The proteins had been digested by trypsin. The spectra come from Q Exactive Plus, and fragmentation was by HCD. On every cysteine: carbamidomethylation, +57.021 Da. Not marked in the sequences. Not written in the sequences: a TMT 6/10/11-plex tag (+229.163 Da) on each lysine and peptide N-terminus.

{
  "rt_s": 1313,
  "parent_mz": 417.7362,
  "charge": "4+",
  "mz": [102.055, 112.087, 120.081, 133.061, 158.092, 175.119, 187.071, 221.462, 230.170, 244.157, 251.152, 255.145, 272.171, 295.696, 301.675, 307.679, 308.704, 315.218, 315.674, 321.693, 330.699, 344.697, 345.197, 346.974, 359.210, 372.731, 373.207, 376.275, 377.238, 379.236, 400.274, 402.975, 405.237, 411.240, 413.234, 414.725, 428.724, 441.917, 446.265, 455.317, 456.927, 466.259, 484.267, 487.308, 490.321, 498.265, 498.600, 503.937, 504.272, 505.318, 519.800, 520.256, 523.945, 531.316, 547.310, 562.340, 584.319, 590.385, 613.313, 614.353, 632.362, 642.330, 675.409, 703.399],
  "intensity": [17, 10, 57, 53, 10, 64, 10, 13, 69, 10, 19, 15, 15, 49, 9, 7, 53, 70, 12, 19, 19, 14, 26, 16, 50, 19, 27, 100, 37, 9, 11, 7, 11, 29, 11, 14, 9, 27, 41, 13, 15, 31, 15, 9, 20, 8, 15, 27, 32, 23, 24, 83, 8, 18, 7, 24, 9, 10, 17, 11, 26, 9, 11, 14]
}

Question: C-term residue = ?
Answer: Arginine, symbol R.

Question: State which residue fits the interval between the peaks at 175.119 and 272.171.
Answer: Difference 97.052, in line with proline (P) (residue mass 97.053).

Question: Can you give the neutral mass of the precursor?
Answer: With 1.00728 as the proton mass, (m/z − 1.00728) × 4 = 1666.916 Da.

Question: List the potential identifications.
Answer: DREFFDKPR
Confidence: 0.99

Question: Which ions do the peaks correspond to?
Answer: 102.055 immonium E | 112.087 immonium R-NH3 | 120.081 immonium F | 158.092 y1-NH3 | 175.119 y1 | 230.170 intact tag | 251.152 b2^2 | 255.145 y2-NH3 | 272.171 y2 | 315.218 y3^2 | 315.674 b3^2 | 345.197 b1 | 372.731 y4^2 | 413.234 precursor-H2O^4 | 441.917 y8^3 | 446.265 y5^2 | 466.259 b7^3 | 484.267 b2-NH3 | 519.800 y6^2 | 520.256 b6^2 | 584.319 y7^2 | 613.313 b3-NH3

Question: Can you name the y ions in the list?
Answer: y1, y2, y3, y4, y5, y6, y7 and y8.

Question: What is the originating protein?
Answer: histidine kinase (E8L03_08725, A0ABX6NG36), residues 1157 to 1165 (not unique: other genes encoding it, 1).